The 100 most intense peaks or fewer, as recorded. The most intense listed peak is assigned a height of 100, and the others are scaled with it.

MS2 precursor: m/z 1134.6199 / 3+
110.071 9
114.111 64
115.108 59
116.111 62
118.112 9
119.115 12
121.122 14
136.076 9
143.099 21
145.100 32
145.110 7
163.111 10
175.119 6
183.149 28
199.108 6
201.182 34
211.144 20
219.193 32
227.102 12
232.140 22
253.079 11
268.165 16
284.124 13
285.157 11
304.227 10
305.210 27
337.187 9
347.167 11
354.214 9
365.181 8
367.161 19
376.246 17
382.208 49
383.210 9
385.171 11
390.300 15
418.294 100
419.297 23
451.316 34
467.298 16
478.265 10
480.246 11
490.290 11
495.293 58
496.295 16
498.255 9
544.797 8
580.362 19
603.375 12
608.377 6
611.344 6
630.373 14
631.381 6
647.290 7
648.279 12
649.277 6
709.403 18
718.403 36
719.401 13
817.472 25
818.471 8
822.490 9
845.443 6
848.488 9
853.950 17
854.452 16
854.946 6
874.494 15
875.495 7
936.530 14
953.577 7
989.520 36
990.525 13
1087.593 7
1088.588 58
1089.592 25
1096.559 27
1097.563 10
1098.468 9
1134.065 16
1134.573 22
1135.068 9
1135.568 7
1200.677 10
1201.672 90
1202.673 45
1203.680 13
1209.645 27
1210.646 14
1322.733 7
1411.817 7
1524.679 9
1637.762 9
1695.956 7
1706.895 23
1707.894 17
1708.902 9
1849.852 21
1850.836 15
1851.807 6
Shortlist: {"[iTRAQ8plex]-ANLDVGN[Deamidated]VIPIGNLPEGTIIC[Carbamidomethyl]NLEEK[iTRAQ8plex]": "almost certain"}
Calculated monoisotopic mass: 3400.8373 Da | Intensity explained: 62% | Cleavages seen: 19 of 25 | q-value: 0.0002 | Observed mass: 3400.838 Da | Order not fixed by the main ion series: P10-I11, G12-L14, P15-T18
Peak assignments: reporter ion = 114.111; reporter ion = 115.108; reporter ion = 116.111; reporter ion = 118.112; reporter ion = 119.115; reporter ion = 121.122; int. PIG = 268.165; int. PEG = 284.124; int. IGN = 285.157; cleaved tag = 305.210; b1 = 376.246; int. PIGN = 382.208; int. PIGN isotope = 383.210; int. PEGT = 385.171; y1 = 451.316; b2 = 490.290; int. PIGNL = 495.293; int. PIGNL isotope = 496.295; int. PEGTI = 498.255; y2 = 580.362; b3 = 603.375; int. PEGTII = 611.344; y3 = 709.403; b4 = 718.403; b4 isotope = 719.401; b5 = 817.472; b5 isotope = 818.471; y4 = 822.490; y12-NH3++ = 845.443; y12++ = 853.950; y12++ isotope = 854.452; y12++ 2nd isotope = 854.946; b6 = 874.494; b6 isotope = 875.495; y5 = 936.530; b7 = 989.520; b7 isotope = 990.525; b8 = 1088.588; b8 isotope = 1089.592; y6 = 1096.559; y6 isotope = 1097.563; b9 = 1201.672; b9 isotope = 1202.673; b9 2nd isotope = 1203.680; y7 = 1209.645; y7 isotope = 1210.646; y8 = 1322.733; b11 = 1411.817; b14 = 1695.956; y12 = 1706.895; y12 isotope = 1707.894; y12 2nd isotope = 1708.902

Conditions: The specimen is from Penaeus vannamei. Conditions of this sample: material: hepatopancreas; treatment: white spot syndrome virus infection; time: 12 h post infection. Peptides were produced with trypsin as the protease. Acquisition was done on Q Exactive HF.